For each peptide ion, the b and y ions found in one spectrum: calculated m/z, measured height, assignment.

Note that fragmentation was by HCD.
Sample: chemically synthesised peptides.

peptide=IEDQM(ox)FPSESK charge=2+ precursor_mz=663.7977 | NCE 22
234.145 321 y2
243.134 802 b2
358.161 163 b3
486.219 102 b4
542.734 381 y9^2
547.272 831 y5
607.256 163 y10^2
633.255 193 b5
694.341 379 y6
780.323 350 b6
841.376 192 y7
969.435 90 y8
1084.462 999 y9
1213.504 203 y10

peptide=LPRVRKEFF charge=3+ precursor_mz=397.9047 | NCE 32
166.086 731 y1
211.144 9 b2
311.711 56 b5^2
313.155 61 y2
367.245 41 b3
375.758 328 b6^2
440.280 996 b7^2
513.814 395 b8^2
539.811 999 y8^2
622.415 26 b5
825.462 20 y6
879.552 9 b7

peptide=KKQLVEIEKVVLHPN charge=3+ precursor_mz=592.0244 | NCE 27
129.102 316 b2^2
133.061 65 y1
230.114 864 y2
257.197 74 b2
363.729 20 b6^2
367.172 46 y3
385.256 16 b3
403.748 70 y7^2
420.271 29 b7^2
468.269 46 y8^2
480.257 51 y4
484.792 42 b8^2
498.340 25 b4
524.811 90 y9^2
548.840 140 b9^2
579.325 141 y5
589.332 40 y10^2
597.408 49 b5
598.374 151 b10^2
638.867 53 y11^2
647.908 56 b11^2
678.393 182 y6
695.409 97 y12^2
704.450 75 b12^2
726.451 62 b6
759.438 304 y13^2
772.980 999 b13^2
806.488 70 y7
823.485 277 y14^2
839.535 55 b7
935.531 59 y8
968.578 93 b8
1048.615 16 y9

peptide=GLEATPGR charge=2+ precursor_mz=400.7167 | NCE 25
171.113 432 b2
175.119 41 y1
215.624 54 y4^2
232.140 46 y2
300.155 125 b3
315.664 35 y6^2
329.193 428 y3
371.193 33 b4
430.241 329 y4
472.240 16 b5
501.278 706 y5
630.321 999 y6

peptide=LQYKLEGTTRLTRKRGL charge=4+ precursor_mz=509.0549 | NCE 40
132.102 161 y1
189.123 38 y2
242.150 398 b2
345.224 26 y3
420.262 284 y11^3
463.276 327 y12^3
473.319 76 y4
500.970 666 y13^3
543.669 797 y14^3
598.023 999 y15^3
629.889 377 y11^2
634.706 199 b16^3
640.709 81 y16^3
694.410 584 y12^2
750.952 595 y13^2
815.000 206 y14^2

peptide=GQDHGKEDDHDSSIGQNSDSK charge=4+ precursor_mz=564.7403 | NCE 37
147.113 146 y1
186.087 369 b2
234.145 993 y2
349.172 204 y3
412.162 177 b11^3
436.204 379 y4
470.184 148 b13^3
550.247 873 y5
560.226 188 b10^2
617.740 398 b11^2
661.256 586 b12^2
704.772 848 b13^2
735.327 999 y7
761.314 205 b14^2
789.824 284 b15^2

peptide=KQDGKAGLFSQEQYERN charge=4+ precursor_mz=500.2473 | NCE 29
133.061 69 y1
257.161 25 b2
289.162 164 y2
291.138 64 y4^2
343.185 7 b7^2
344.854 18 b10^3
355.167 40 y5^2
372.188 83 b3
387.540 7 b11^3
399.727 117 b8^2
418.204 444 y3
429.209 11 b4
430.554 27 b12^3
473.261 223 b9^2
516.777 253 b10^2
557.304 39 b5
580.807 355 b11^2
581.268 999 y4
581.276 999 y15^3
645.328 312 b12^2
685.363 49 b7
709.326 361 y5
798.447 28 b8
838.369 80 y6
945.515 21 b9

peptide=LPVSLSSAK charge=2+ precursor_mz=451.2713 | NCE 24
147.113 25 y1
211.144 99 b2
218.150 3 y2
305.182 6 y3
310.213 24 b3
346.203 13 y7^2
392.214 20 y4
394.729 999 y8^2
397.245 9 b4
505.298 22 y5
510.329 3 b5
592.330 196 y6
684.393 1 b7
691.398 227 y7
755.430 2 b8
788.451 149 y8

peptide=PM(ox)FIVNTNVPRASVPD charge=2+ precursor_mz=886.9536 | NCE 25
231.098 821 y2
245.095 579 b2
330.166 64 y3
392.164 453 b3
488.235 9 y5
505.248 504 b4
528.278 9 y10^2
604.316 334 b5
643.340 25 b11^2
644.336 30 y6
678.858 37 b12^2
718.359 118 b6
722.374 279 b13^2
741.389 844 y7
764.910 12 y14^2
771.909 999 b14^2
819.407 53 b7
820.435 75 b15^2
838.427 13 y15^2
840.457 126 y8
933.450 71 b8
954.500 204 y9
1032.518 229 b9
1055.548 209 y10
1169.591 511 y11
1268.659 456 y12
1381.743 115 y13
1443.741 20 b13
1528.812 206 y14
1542.810 181 b14

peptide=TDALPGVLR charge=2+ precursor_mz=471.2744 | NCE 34
175.119 66 y1
217.082 472 b2
271.176 111 y5^2
288.119 497 b3
327.719 3 y6^2
387.271 8 y3
401.203 10 b4
444.293 53 y4
541.346 999 y5
654.430 80 y6
725.467 190 y7
840.494 34 y8